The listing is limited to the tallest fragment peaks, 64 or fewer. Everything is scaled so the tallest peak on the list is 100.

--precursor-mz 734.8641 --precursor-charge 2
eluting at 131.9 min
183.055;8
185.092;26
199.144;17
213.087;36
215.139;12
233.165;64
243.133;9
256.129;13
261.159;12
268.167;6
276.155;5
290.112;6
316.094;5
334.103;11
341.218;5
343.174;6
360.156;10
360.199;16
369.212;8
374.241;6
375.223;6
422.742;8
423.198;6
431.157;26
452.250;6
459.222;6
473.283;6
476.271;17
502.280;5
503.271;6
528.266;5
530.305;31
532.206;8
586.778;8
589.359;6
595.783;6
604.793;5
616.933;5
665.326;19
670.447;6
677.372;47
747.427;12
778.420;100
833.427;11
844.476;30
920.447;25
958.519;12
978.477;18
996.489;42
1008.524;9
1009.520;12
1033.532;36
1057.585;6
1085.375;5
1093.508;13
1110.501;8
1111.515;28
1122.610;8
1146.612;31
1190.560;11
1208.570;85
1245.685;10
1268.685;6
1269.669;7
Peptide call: FIPDW[Dioxidation]TFGINAR
Confidence in the match: fairly high, 90%
Not ruled out: nothing close
Mods: dioxidation on W5
Formula: C69H97N17O19
Monoisotopic mass: 1467.7147 Da
Matched intensity: 57%
Bonds covered: 8 of 11
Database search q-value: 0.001
Protein's organism: Chlorobaculum tepidum
Observed mass: 1467.714 Da
Stretches of unproven order: F1-I2, N10-R12
Annotated peaks:
183.055;8 ?
185.092;26 internal-PD-CO
199.144;17 ?
213.087;36 internal-PD
215.139;12 ?
233.165;64 a2
243.133;9 ?
256.129;13 ?
261.159;12 b2
268.167;6 ?
276.155;5 ?
290.112;6 ?
316.094;5 ?
334.103;11 internal-DW[Dioxidation]
341.218;5 ?
343.174;6 y3-NH3
360.156;10 ?
360.199;16 y3
369.212;8 ?
374.241;6 ?
375.223;6 ?
422.742;8 ?
423.198;6 ?
431.157;26 internal-PDW[Dioxidation]
452.250;6 ?
459.222;6 ?
473.283;6 y4
476.271;17 ?
502.280;5 ?
503.271;6 ?
528.266;5 ?
530.305;31 y5
532.206;8 internal-PDW[Dioxidation]T
586.778;8 ?
589.359;6 ?
595.783;6 y10-H2O²⁺
604.793;5 y10²⁺
616.933;5 ?
665.326;19 ?
670.447;6 ?
677.372;47 y6
747.427;12 ?
778.420;100 y7
833.427;11 ?
844.476;30 ?
920.447;25 ?
958.519;12 ?
978.477;18 y8-H2O
996.489;42 y8
1008.524;9 ?
1009.520;12 ?
1033.532;36 ?
1057.585;6 ?
1085.375;5 ?
1093.508;13 y9-H2O
1110.501;8 ?
1111.515;28 y9
1122.610;8 ?
1146.612;31 ?
1190.560;11 y10-H2O
1208.570;85 y10
1245.685;10 ?
1268.685;6 ?
1269.669;7 ?

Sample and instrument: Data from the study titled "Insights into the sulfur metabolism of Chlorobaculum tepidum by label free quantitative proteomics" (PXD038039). Sample from Chlorobaculum tepidum TLS. Conditions of this sample: material: whole cell lysate; time: 40 hours post incubation. The sample was digested using trypsin. The experiment used HCD for fragmentation.